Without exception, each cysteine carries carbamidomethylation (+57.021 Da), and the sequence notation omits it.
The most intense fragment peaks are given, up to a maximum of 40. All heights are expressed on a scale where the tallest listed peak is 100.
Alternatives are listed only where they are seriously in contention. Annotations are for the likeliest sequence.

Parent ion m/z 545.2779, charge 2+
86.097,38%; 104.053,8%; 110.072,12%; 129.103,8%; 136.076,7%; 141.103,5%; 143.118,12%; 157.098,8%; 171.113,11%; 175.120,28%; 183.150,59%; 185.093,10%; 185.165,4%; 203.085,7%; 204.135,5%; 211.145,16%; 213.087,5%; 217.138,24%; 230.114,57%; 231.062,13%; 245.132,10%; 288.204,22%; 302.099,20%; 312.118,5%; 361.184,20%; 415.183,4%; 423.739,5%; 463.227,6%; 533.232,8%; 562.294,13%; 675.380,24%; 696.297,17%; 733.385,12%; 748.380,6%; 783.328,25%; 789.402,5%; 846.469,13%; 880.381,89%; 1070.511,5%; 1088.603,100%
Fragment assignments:
  86.10 imm. L/I
  175.12 y1
  231.06 b2
  302.10 b3
  415.18 b4
  463.23 y4
  562.29 y5
  675.38 y6
Peptide: DDAILVNSSR 0.99
Formula: C44H76N14O18
Theoretical neutral mass: 1088.5462 Da
Precursor error: -4.5 ppm
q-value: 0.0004
Source protein: D-lactate dehydrogenase (ldhA, A0ABY3Z962)
Neutral mass: 1088.541 Da
Stretches of unproven order: N7-S9

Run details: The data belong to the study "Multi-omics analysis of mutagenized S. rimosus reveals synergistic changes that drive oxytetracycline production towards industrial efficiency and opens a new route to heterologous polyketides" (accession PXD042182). The sample under study is from Streptomyces rimosus subsp. rimosus. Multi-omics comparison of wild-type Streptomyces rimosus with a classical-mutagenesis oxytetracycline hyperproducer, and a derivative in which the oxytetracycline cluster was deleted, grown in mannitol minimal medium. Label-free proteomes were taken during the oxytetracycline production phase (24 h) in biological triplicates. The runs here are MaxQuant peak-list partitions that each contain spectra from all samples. Conditions of this sample: material: cells. Proteins were cut into peptides with trypsin. Spectrometer: Q Exactive HF. Note that fragments of known charge are reported as if singly charged.